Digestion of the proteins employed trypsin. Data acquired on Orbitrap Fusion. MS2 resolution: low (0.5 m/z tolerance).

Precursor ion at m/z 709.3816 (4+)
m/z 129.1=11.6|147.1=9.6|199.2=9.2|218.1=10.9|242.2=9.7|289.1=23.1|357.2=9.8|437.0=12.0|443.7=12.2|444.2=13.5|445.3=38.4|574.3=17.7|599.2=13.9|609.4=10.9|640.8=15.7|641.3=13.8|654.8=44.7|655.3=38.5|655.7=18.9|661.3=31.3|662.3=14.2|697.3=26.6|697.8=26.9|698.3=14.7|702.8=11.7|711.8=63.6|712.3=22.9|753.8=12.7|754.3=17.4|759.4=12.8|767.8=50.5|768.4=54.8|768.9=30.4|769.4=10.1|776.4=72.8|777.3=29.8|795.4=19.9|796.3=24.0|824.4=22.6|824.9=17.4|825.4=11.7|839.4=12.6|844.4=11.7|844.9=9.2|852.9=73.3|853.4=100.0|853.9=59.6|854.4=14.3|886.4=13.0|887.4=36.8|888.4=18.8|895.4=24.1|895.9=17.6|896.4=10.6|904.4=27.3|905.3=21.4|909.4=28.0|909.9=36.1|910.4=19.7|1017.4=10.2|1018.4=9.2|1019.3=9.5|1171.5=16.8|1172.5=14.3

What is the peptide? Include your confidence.
KLDHNYIGTEHLLLGLLQDSEGVAAK
Estimated probability: 0.99
Competing matches: n/a

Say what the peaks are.
y1 (147.1), y2 (218.1), y3 (289.1), y5 (445.3), y6 (574.3), y7 (661.3), y8 (776.4), y9 (904.4), y10 (1017.4), b2 (242.2), b3 (357.2), b10 (1171.5), b11++ (654.8), b12++ (711.8), b13++ (768.4), b14++ (824.4), b15++ (853.4), b16++ (909.9), y9-H2O (886.4), y9-NH3 (887.4), y7 isotope (662.3), y8 isotope (777.3), y9-NH3 isotope (888.4), b10 isotope (1172.5)

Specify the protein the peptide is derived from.
ATPase AAA-2 (Tery_3380, Q10Z43), residues 97 to 122.

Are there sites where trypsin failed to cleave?
1 altogether: after K1.

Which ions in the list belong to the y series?
y1, y2, y3, y5, y6, y7, y8, y9 and y10.